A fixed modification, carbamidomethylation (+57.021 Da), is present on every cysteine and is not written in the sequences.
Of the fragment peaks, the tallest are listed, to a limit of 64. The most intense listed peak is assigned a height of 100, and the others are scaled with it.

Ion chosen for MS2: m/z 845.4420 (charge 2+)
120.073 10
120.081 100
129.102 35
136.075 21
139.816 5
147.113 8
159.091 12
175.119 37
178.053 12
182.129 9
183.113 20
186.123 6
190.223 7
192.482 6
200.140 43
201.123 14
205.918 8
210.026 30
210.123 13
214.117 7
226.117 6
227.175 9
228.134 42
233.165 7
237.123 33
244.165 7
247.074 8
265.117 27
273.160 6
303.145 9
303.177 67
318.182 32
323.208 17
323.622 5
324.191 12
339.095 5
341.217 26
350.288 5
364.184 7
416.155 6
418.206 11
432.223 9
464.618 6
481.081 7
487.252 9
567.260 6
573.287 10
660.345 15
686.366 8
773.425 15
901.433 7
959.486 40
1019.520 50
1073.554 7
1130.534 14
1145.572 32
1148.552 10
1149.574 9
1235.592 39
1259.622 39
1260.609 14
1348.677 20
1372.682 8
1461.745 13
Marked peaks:
| m/z | ion |
|---|---|
| 120.081 | imm. F |
| 159.091 | imm. W |
| 175.119 | y1 |
| 303.177 | y2 |
| 318.182 | b3 |
| 416.155 | internal NWD |
| 418.206 | y3 |
| 432.223 | internal GFIN |
| 573.287 | y9++ |
| 660.345 | y5 |
| 773.425 | y6 |
| 959.486 | y8 |
| 1145.572 | y9 |
| 1259.622 | y10 |
| 1372.682 | y11 |
Best candidate: LGFINWDAINKDQR
Match confidence: almost certain
Modified residues: none | Theoretical neutral mass: 1688.8635 Da | Error: +3.5 ppm | Share of listed intensity explained: 38% | Bond coverage: 9 of 13
Likely interfering peptide: QVLLSEPEEAAALYR, 2+, precursor 844.95. Ions: b2 228.134, b3 341.217, y9 1019.520, y11 1235.592, y12 1348.677

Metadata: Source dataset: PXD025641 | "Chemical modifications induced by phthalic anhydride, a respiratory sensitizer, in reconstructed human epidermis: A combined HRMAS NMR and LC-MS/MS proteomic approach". The sample is from Homo sapiens. Experimental condition: material: reconstructed human epidermis; treatment: phthalic anhydride (13C). Proteolysis: trypsin. The mass spectrometer was Q Exactive HF.